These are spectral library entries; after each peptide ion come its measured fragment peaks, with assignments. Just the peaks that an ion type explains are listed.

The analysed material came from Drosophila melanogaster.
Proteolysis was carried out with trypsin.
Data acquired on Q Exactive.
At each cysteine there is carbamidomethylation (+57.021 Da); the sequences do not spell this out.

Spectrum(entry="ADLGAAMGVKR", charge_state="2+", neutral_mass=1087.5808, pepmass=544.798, mz_array=[84.081, 86.097, 101.071, 104.053, 129.066, 159.077, 171.113, 175.119, 187.072, 200.104, 201.124, 229.119, 242.150, 285.193, 286.141, 300.155, 303.213, 331.195, 339.166, 357.177, 366.714, 395.225, 400.222, 410.205, 428.213, 451.766, 459.304, 499.250, 509.279, 535.794, 590.345, 661.383, 732.421, 772.419, 789.442, 902.528], intensity_array=[7, 100, 6, 4, 5, 8, 7, 22, 18, 5, 8, 3, 7, 3, 5, 5, 5, 8, 6, 13, 9, 29, 5, 3, 8, 39, 32, 4, 10, 6, 33, 53, 24, 3, 80, 13], assignment=["Imm-K-17", "Imm-L/I", "int(GA-28)", "Imm-M", "int(GA)", "a2", "int(LG)", "y1", "b2", "int(GAA)", "int(DL-28)", "int(DL)", "int(LGA)", "int(GVK)", "int(DLG)", "b3", "y2", "y6(2+)", "b4-18", "b4", "y7(2+)", "y8(2+)", "a5", "b5-18", "b5", "y9(2+)", "y4", "b6", "y10(2+)", "precursor-18(2+)", "y5", "y6", "y7", "y8-17", "y8", "y9"])
Reliability: almost certain